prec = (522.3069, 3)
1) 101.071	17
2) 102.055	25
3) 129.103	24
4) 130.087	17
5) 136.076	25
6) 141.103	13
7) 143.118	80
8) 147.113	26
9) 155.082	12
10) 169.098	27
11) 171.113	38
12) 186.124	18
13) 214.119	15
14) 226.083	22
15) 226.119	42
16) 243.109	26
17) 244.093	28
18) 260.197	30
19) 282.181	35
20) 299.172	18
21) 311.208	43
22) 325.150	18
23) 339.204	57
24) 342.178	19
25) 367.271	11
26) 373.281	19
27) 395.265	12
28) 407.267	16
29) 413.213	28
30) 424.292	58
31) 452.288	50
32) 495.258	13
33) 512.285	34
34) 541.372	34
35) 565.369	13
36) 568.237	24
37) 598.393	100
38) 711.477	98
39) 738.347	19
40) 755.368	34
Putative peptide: AVQNVNEVIGPALIK
Certainty: 0.99
Other possibilities: none
Modifications: none; Molecular formula: C70H121N19O21; Cleavages seen: 11 of 14; Protein match: Enolase (emp-7, Q7RV85); Position in protein: 65-79; Protein's organism: Neurospora crassa
Marked peaks:
m/z 101.07: immonium Q
m/z 102.06: immonium E
m/z 129.10: y1-18
m/z 130.09: y1-17
m/z 141.10: internal PA-28
m/z 143.12: a2
m/z 147.11: y1
m/z 155.08: internal GP
m/z 169.10: internal PA
m/z 171.11: b2
m/z 186.12: internal NV-28
m/z 214.12: internal NV
m/z 226.08: internal NE-18
m/z 226.12: internal GPA
m/z 243.11: internal QN
m/z 244.09: internal NE
m/z 260.20: y2
m/z 282.18: internal PAL
m/z 299.17: b3
m/z 339.20: internal IGPA
m/z 342.18: internal VQN
m/z 373.28: y3
m/z 395.27: internal PALI
m/z 413.21: b4
m/z 495.26: b5-17
m/z 512.29: b5
m/z 541.37: y5
m/z 598.39: y6
m/z 711.48: y7
m/z 738.35: b7-17
m/z 755.37: b7

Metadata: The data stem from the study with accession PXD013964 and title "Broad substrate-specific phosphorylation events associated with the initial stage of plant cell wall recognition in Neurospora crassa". Organism: Neurospora crassa. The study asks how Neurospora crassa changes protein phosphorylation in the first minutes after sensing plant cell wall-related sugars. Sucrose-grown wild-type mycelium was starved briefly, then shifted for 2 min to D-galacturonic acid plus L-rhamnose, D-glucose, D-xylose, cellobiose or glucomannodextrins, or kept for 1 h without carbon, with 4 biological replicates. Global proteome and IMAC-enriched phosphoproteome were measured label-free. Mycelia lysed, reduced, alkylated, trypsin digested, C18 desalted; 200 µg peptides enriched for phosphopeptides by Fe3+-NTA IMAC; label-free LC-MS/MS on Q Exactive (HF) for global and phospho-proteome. Recorded for this sample: strain: FGSC 2489; genotype: wild type; medium: Vogel's salts, pre-grown on 2% sucrose; treatment: D-galacturonic acid + L-rhamnose; dose: 1 mM each; time: 2 minute. Cleavage enzyme: trypsin.